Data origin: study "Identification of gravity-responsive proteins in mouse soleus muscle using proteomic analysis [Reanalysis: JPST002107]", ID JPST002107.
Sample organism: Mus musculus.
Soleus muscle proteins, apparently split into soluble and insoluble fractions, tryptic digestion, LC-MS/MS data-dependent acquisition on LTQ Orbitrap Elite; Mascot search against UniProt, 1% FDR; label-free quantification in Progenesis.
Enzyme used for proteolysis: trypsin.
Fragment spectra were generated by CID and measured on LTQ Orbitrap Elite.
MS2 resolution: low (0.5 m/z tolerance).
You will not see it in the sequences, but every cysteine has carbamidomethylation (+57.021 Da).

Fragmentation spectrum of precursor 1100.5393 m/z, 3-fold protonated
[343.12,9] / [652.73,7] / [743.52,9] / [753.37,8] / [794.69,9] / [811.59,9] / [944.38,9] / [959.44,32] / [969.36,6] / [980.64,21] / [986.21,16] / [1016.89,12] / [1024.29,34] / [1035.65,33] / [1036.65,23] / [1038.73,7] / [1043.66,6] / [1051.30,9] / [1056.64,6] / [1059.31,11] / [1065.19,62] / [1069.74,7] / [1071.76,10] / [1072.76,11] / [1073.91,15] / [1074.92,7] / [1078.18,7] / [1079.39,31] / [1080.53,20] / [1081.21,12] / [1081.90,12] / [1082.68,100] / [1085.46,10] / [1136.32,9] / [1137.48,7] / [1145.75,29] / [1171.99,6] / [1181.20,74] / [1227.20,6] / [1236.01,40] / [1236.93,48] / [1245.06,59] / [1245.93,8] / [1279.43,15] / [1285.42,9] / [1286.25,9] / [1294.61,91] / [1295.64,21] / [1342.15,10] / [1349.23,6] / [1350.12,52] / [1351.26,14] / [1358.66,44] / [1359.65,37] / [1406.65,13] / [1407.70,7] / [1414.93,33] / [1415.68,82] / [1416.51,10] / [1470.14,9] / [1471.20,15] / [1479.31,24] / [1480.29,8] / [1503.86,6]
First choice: NDLQLQVQAEQDN(+0.98)LADAEERCDQLIKNK (confidence 0.25) / NDLQLQVQAEQDNLADAEERCDQLIKN(+0.98)K (confidence 0.05) / none of these (confidence 0.70)
Peak assignments (first sequence):
mz,ion
1294.61,y22++
1415.68,y24++
1181.20,y20++
1245.06,y21++
1358.66,y23++
1024.29,y26+++
959.44,y16++
1145.75,y19++
1479.31,y25++
1279.43,b22++
1016.89,y17++
1081.21,y18++
743.52,y6
343.12,b3
811.59,b7
652.73,y10++
1503.86,y12
1171.99,y20-H2O++